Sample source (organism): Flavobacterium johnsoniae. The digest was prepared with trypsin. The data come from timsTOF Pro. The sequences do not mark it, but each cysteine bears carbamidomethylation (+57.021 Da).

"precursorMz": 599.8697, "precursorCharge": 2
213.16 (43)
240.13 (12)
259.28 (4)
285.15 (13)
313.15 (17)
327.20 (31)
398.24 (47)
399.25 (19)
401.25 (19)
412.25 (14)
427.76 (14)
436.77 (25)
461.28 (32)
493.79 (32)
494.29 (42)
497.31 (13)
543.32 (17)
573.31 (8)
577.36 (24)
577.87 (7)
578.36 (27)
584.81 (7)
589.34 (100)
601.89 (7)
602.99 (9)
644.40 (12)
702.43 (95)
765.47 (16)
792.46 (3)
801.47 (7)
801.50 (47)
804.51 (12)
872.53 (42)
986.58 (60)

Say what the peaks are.
461.28 y4 | 589.34 y5 +Q | 702.43 y6 +I | 801.50 y7 +V | 401.25 y7 2+ | 872.53 y8 +A | 436.77 y8 2+ | 986.58 y9 +N | 493.79 y9 2+ | 543.32 y10 2+ +V | 213.16 b2 +LV | 327.20 b3 +N | 398.24 b4 +A | 497.31 b5 +V | 427.76 y8-H2O 2+ | 792.46 b8-NH3 | 412.25 int. AVIQ

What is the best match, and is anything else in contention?
LVNAVIQASKR (very strong)

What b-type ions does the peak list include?
b2, b3, b4 and b5.